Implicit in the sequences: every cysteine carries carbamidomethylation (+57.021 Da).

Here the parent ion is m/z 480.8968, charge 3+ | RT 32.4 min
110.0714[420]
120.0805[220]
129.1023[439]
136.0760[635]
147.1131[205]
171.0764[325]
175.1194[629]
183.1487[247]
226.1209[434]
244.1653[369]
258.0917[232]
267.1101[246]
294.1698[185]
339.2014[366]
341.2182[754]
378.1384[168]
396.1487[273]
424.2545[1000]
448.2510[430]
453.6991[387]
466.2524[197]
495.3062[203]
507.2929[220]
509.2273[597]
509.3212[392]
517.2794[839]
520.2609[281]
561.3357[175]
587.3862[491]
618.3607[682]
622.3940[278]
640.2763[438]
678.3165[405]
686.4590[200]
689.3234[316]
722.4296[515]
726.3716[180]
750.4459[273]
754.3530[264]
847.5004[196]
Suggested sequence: QFPFHEM[Oxidation]FVSR
ID confidence: 0.50
Neutral mass: 1439.669 Da
Annotated peaks: {"immonium H": 110.0714, "immonium F": 120.0805, "y1": 175.1194, "b4": 520.2609, "b5-NH3": 640.2763}
Likely co-fragmented peptide: LPQLPAPPK, 2+, precursor 480.80. Ions: y1 147.1131, y2 244.1653, b3 339.2014, y3 341.2182, y6 622.3940, y7 750.4459, y8 847.5004

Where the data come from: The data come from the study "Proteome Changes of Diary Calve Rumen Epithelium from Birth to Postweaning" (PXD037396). This sample is of Bos taurus origin. Recorded for this sample: strain: Holstein; material: rumen epithelium. Proteolysis was carried out with trypsin. The peptide ions were fragmented by HCD; the mass spectrometer was Q Exactive HF.